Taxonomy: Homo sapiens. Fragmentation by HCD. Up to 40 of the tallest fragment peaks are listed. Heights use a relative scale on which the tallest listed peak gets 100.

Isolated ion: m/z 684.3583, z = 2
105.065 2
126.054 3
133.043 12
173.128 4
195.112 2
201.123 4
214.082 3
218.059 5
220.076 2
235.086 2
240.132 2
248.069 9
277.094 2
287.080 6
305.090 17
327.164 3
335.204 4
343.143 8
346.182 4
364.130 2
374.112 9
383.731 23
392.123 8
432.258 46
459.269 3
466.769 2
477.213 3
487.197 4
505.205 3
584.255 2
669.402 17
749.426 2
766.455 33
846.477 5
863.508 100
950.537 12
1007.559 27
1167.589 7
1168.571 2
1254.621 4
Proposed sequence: ISC[+57.0215]GSPPPILNGR
Probability: 0.99
Modified residues: carbamidomethylation on C3
Matched intensity: 93%
Cleavages seen: 9 of 12
Source protein: Complement receptor type 2 (CR2, P20023)
Position in protein: 21-33
Protein's organism: Homo sapiens
Observed mass: 1366.702 Da
Explained peaks: 133.043 C(cam) immonium | 173.128 a2 | 195.112 internal-PP | 201.123 b2 | 218.059 internal-C[+57.0215]G | 220.076 internal-SC[+57.0215]-CO | 248.069 internal-SC[+57.0215] | 287.080 internal-SC[+57.0215]G-H2O | 305.090 internal-SC[+57.0215]G | 335.204 y6^2 | 343.143 b3-H2O | 346.182 y3 | 383.731 y7^2 | 392.123 internal-SC[+57.0215]GS | 432.258 y8^2 | 459.269 y4 | 466.769 y9-H2O^2 | 477.213 a5 | 487.197 b5-H2O | 505.205 b5 | 669.402 y6 | 749.426 y7-NH3 | 766.455 y7 | 846.477 y8-NH3 | 863.508 y8 | 950.537 y9 | 1007.559 y10 | 1167.589 y11 | 1254.621 y12